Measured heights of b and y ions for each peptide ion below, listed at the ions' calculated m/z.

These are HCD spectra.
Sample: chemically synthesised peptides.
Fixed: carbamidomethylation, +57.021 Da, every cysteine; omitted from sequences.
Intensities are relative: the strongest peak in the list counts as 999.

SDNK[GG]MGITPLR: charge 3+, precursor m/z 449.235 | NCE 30
175.119 ... 220 = y(1), 193.132 ... 200 = y(3)²⁺, 203.066 ... 150 = b(2), 243.655 ... 100 = y(4)²⁺, 280.127 ... 20 = b(4)²⁺
288.203 ... 90 = y(2), 317.109 ... 40 = b(3), 385.256 ... 999 = y(3), 481.224 ... 10 = b(8)²⁺, 486.303 ... 809 = y(4)
515.297 ... 20 = y(8)²⁺, 559.247 ... 120 = b(4), 599.388 ... 130 = y(5), 656.409 ... 559 = y(6), 690.288 ... 50 = b(5)
747.309 ... 150 = b(6), 787.449 ... 100 = y(7), 860.393 ... 50 = b(7)

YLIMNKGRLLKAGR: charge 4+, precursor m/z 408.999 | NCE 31
175.119 ... 120 = y(1), 232.140 ... 20 = y(2), 277.155 ... 80 = b(2), 303.178 ... 70 = y(3), 371.572 ... 50 = y(10)³⁺
415.252 ... 230 = y(11)³⁺, 431.272 ... 50 = y(4), 435.785 ... 200 = y(8)²⁺, 452.947 ... 480 = y(12)³⁺, 490.641 ... 200 = y(13)³⁺
499.833 ... 160 = y(9)²⁺, 544.357 ... 10 = y(5), 556.854 ... 719 = y(10)²⁺, 622.374 ... 999 = y(11)²⁺, 657.441 ... 20 = y(6)
678.916 ... 110 = y(12)²⁺

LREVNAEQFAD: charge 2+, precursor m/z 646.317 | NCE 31
134.045 ... 100 = y(1), 205.082 ... 310 = y(2), 270.192 ... 30 = b(2), 342.195 ... 50 = b(6)²⁺, 352.150 ... 120 = y(3)
399.235 ... 30 = b(3), 406.717 ... 230 = b(7)²⁺, 470.746 ... 210 = b(8)²⁺, 480.209 ... 20 = y(4), 498.303 ... 100 = b(4)
544.280 ... 180 = b(9)²⁺, 579.799 ... 10 = b(10)²⁺, 612.346 ... 170 = b(5), 683.383 ... 270 = b(6), 812.426 ... 509 = b(7)
940.485 ... 999 = b(8), 1087.553 ... 230 = b(9)

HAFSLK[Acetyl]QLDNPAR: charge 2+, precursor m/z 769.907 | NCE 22
175.119 ... 50 = y(1), 209.103 ... 859 = b(2), 343.209 ... 160 = y(3), 356.172 ... 230 = b(3), 443.204 ... 30 = b(4)
457.252 ... 470 = y(4), 556.288 ... 140 = b(5), 572.279 ... 100 = y(5), 685.363 ... 180 = y(6), 701.378 ... 110 = y(12)²⁺
726.393 ... 180 = b(6), 813.421 ... 240 = y(7), 854.452 ... 150 = b(7), 967.536 ... 140 = b(8), 983.527 ... 300 = y(8)
1082.563 ... 430 = b(9), 1096.611 ... 50 = y(9), 1183.643 ... 380 = y(10), 1196.606 ... 160 = b(10), 1330.711 ... 999 = y(11)
1401.749 ... 170 = y(12)

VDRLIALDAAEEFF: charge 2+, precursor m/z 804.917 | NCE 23
166.086 ... 170 = y(1), 313.155 ... 879 = y(2), 371.204 ... 40 = b(3), 442.197 ... 130 = y(3), 448.764 ... 20 = b(8)²⁺
484.288 ... 140 = b(4), 519.801 ... 160 = b(10)²⁺, 571.240 ... 100 = y(4), 584.322 ... 390 = b(11)²⁺, 597.372 ... 380 = b(5)
642.277 ... 50 = y(5), 648.843 ... 999 = b(12)²⁺, 668.409 ... 160 = b(6), 713.314 ... 50 = y(6), 722.378 ... 260 = b(13)²⁺
781.493 ... 460 = b(7), 828.341 ... 90 = y(7), 896.520 ... 170 = b(8), 941.425 ... 40 = y(8), 967.557 ... 210 = b(9)
1012.462 ... 70 = y(9), 1038.594 ... 330 = b(10), 1167.637 ... 310 = b(11), 1296.679 ... 719 = b(12), 1443.748 ... 30 = b(13)

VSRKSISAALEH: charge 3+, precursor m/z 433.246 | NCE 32
156.077 ... 999 = y(1), 187.108 ... 20 = b(2), 279.672 ... 110 = b(5)²⁺, 285.119 ... 240 = y(2), 336.214 ... 40 = b(6)²⁺
343.209 ... 80 = b(3), 379.730 ... 20 = b(7)²⁺, 398.203 ... 140 = y(3), 415.248 ... 40 = b(8)²⁺, 450.767 ... 50 = b(9)²⁺
469.241 ... 230 = y(4), 471.304 ... 130 = b(4), 507.309 ... 10 = b(10)²⁺, 540.278 ... 110 = y(5), 558.336 ... 180 = b(5)
599.831 ... 130 = y(11)²⁺, 627.310 ... 210 = y(6), 671.420 ... 60 = b(6), 758.452 ... 20 = b(7), 829.489 ... 20 = b(8)
900.526 ... 50 = b(9)

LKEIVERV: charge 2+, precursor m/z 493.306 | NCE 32
242.186 ... 130 = b(2), 274.187 ... 40 = y(2), 371.229 ... 120 = b(3), 403.230 ... 60 = y(3), 434.766 ... 10 = b(7)²⁺
436.764 ... 270 = y(7)²⁺, 502.298 ... 170 = y(4), 615.382 ... 310 = y(5), 744.425 ... 999 = y(6), 872.520 ... 60 = y(7)

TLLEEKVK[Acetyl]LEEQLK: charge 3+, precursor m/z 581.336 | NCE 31
147.113 ... 80 = y(1), 215.139 ... 539 = b(2), 260.197 ... 90 = y(2), 328.223 ... 30 = b(3), 388.255 ... 50 = y(3)
514.803 ... 10 = y(8)²⁺, 517.298 ... 100 = y(4), 578.850 ... 150 = y(9)²⁺, 643.372 ... 260 = y(10)²⁺, 646.341 ... 150 = y(5)
707.893 ... 290 = y(11)²⁺, 759.425 ... 200 = y(6), 764.435 ... 999 = y(12)²⁺, 820.977 ... 60 = y(13)²⁺, 929.530 ... 260 = y(7)
1028.599 ... 190 = y(8), 1156.694 ... 40 = y(9), 1285.736 ... 30 = y(10)

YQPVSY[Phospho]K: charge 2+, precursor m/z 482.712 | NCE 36
147.113 ... 130 = y(1), 292.129 ... 180 = b(2), 337.151 ... 110 = y(5)²⁺, 390.142 ... 350 = y(2), 477.174 ... 999 = y(3)
576.243 ... 280 = y(4), 673.296 ... 769 = y(5)